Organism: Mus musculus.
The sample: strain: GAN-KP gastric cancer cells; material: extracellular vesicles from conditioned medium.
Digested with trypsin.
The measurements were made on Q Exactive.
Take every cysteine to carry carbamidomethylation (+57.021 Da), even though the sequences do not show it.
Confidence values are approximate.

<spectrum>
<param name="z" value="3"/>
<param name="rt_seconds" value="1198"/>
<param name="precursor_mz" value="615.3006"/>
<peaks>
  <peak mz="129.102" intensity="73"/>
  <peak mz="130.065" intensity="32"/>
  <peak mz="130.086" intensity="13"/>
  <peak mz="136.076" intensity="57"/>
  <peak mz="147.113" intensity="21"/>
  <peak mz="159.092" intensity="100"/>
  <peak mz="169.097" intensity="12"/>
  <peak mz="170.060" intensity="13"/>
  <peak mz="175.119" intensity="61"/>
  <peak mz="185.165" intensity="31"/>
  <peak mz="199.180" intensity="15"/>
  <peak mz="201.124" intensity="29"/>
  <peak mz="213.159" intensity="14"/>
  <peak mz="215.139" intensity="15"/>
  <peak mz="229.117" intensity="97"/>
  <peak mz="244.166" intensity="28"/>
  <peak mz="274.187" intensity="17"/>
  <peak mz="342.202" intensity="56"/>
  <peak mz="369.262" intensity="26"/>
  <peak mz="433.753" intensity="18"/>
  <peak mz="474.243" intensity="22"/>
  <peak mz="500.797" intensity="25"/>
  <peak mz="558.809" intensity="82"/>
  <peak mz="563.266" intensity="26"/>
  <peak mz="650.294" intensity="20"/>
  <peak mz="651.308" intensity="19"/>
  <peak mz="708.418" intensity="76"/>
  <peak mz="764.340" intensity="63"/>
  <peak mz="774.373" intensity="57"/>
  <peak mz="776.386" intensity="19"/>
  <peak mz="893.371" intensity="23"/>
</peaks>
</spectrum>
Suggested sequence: LVRPQNWGENSCEVR
Assignment confidence: high
Mass error: +0.2 ppm | Matched intensity: 39% | Bond coverage: 9 of 14 | Measured neutral mass: 1842.880 Da
Ion assignments: imm W 159.09, y1 175.12, a2 185.17, b2 213.16, y2 274.19, b3 369.26, y4 563.27, y5 650.29, b6 708.42, y6 764.34, y7 893.37